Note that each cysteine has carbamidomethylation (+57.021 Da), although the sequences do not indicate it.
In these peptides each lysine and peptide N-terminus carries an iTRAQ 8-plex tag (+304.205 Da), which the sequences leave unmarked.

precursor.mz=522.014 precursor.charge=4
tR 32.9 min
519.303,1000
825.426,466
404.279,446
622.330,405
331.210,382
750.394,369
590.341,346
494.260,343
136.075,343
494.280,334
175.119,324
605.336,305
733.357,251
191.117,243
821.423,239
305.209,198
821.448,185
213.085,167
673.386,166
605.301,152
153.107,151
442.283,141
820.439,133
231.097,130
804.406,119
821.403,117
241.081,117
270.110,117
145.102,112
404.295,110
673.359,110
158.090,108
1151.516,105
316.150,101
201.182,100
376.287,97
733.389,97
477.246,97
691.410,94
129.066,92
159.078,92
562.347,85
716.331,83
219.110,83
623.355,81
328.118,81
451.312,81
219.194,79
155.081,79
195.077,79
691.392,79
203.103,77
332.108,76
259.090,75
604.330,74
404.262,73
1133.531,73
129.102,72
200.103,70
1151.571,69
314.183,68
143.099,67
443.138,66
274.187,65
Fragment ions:
175.119 y1
274.187 y2
331.210 y3
494.280 y4
622.330 y5
750.394 y6
821.423 y7
404.279 b1
519.303 b2
590.341 b3
691.392 b4
820.439 b5
1151.516 b8
158.090 y1-17
314.183 y3-17
477.246 y4-17
605.301 y5-17
733.357 y6-17
804.406 y7-17
673.386 b4-18
1133.531 b8-18
376.287 a1
562.347 a3
200.103 int AQ
203.103 int TE-28
213.085 int TE-18
231.097 int TE
241.081 int EE-18
259.090 int EE
316.150 int SDL
332.108 int ESD
136.075 immonium Y
Possible peptides:
1. VDATEESDLAQQYGVR 99%
Mods: only the fixed ones
Elemental formula: C81[13C]7H141N24[15N]O33
Cleavages seen: 13 of 15
Protein match: Protein disulfide-isomerase (P4HB, A0ABI7YP54)
Species: Felis catus
Precursor neutral mass: 2084.027 Da
Stretches of unproven order: E6-D8

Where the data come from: The biological material was derived from Felis catus. Experimental condition: time: 7 days post-infection. Peptides were produced with trypsin as the protease. MS instrument: TripleTOF 5600.